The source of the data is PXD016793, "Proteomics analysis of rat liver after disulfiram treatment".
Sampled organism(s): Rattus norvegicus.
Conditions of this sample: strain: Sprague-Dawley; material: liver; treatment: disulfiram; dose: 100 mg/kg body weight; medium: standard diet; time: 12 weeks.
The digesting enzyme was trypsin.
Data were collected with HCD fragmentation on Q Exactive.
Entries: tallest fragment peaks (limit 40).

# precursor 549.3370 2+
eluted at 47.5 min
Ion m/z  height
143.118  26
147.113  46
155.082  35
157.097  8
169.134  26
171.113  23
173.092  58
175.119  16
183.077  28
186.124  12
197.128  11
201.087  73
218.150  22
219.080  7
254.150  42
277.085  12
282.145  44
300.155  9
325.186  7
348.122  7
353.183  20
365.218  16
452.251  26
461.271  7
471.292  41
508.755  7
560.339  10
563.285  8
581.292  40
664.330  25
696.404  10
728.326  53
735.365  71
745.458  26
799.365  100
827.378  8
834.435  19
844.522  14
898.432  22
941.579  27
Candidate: GVPVK(+57.02)VTNVK [90%]
Modified residues: carbamidomethylation on K5; Theoretical neutral mass: 1096.6604 Da; Error: -0.9 ppm; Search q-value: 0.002; Protein: Argininosuccinate synthase (Ass1, P09034); Protein's organism: Rattus norvegicus; Precursor neutral mass: 1096.659 Da
Matched peaks: y1 at 147.11 | b3 at 254.15 | y8²⁺ at 471.29 | y8 at 941.58 | y6 at 745.46 | y7 at 844.52 | y5 at 560.34 | internal-PVK(+57.02)VTN at 696.40 | b2 at 157.10 | y4 at 461.27